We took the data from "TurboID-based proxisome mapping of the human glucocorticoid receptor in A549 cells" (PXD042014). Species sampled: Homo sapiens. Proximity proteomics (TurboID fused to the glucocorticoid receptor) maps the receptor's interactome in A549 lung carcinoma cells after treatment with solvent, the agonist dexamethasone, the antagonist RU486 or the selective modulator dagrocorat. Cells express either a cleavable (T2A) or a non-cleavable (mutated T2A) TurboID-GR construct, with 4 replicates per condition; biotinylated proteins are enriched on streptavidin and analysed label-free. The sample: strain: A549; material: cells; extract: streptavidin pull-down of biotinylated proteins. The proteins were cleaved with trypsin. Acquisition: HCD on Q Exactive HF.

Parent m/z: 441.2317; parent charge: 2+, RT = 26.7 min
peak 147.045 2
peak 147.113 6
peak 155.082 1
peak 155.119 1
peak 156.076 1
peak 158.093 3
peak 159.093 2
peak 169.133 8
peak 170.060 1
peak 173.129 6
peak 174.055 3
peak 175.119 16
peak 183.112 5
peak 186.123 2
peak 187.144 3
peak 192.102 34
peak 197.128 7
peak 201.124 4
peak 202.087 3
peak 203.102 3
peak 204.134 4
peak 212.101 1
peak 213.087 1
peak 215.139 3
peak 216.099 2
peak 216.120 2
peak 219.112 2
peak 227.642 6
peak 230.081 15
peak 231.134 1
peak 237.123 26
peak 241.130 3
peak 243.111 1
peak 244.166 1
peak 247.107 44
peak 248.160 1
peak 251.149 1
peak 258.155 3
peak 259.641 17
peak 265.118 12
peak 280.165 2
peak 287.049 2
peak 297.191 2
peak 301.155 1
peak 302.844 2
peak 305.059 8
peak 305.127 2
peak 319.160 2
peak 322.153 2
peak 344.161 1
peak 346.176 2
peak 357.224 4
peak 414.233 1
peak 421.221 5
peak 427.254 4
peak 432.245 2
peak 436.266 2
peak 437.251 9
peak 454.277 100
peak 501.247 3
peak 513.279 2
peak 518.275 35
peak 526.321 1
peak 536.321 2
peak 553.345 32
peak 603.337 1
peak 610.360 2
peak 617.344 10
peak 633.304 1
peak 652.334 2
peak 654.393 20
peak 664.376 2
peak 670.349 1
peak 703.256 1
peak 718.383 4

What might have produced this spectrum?
#1 YTVPVM(+15.99)R [confident]

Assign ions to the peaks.
158.093 [y1-NH3], 175.119 [y1], 227.642 [y4-CH4SO^2], 237.123 [a2], 247.107 [b2-H2O], 258.155 [y2-CH4SO], 259.641 [y4^2], 265.118 [b2], 305.127 [y2-NH3], 322.153 [y2], 344.161 [int. PVM(+15.99)], 346.176 [b3-H2O], 357.224 [y3-CH4SO], 421.221 [y3], 454.277 [y4-CH4SO], 501.247 [y4-NH3], 518.275 [y4], 553.345 [y5-CH4SO], 617.344 [y5], 654.393 [y6-CH4SO], 718.383 [y6]